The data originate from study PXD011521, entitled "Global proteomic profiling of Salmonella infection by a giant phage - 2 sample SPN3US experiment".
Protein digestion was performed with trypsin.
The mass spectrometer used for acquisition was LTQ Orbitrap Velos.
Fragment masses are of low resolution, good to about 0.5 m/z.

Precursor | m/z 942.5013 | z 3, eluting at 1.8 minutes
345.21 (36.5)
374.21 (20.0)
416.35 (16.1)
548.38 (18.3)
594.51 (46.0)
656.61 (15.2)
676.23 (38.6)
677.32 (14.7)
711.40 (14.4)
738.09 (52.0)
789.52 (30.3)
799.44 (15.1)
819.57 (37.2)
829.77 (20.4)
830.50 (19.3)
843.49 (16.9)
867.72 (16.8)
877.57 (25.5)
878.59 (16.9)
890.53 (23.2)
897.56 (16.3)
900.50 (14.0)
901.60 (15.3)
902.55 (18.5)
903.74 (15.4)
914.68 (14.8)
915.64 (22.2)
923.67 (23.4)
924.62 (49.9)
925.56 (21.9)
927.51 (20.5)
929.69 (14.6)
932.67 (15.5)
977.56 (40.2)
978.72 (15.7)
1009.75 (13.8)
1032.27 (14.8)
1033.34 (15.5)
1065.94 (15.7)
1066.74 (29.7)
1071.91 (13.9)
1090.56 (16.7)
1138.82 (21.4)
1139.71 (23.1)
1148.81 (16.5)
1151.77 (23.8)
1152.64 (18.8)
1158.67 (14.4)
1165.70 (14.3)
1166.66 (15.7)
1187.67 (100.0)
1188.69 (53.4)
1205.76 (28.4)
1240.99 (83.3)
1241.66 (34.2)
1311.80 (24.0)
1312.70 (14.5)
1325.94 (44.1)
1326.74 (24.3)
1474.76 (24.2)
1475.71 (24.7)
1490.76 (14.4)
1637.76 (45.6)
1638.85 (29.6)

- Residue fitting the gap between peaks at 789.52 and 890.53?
  The spacing comes out at 101.01. That corresponds to threonine (T), residue mass 101.05.

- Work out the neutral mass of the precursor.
  The m/z less the proton mass (1.00728), all multiplied by 3, is 2824.482 Da.

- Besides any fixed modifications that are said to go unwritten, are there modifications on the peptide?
  Yes - oxidation on M19.

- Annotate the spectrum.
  {"y3": 345.21, "y4": 416.35, "b5-NH3": 548.38, "y11^2": 594.51, "y6 or y12^2": 676.23, "b6-NH3": 711.40, "y7": 789.52, "b7": 843.49, "y8": 890.53, "y9": 977.56, "y9+i": 978.72, "b18-H2O^2": 1066.74, "y10": 1090.56, "y11": 1187.67, "y11+i": 1188.69, "b20^2": 1205.76, "b21^2": 1240.99, "b23^2": 1325.94, "b12": 1475.71}

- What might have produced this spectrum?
  QLLPIYDKPMIYYPLSTLM(ox)LAGIR, probability 0.90

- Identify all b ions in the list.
  b7, b12, b20, b21 and b23.

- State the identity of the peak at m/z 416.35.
  That peak, m/z 416.35, is y4: the last 4 residues (AGIR), charge 1+.

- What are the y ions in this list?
  y3, y4, y7, y8, y9, y10 and y11.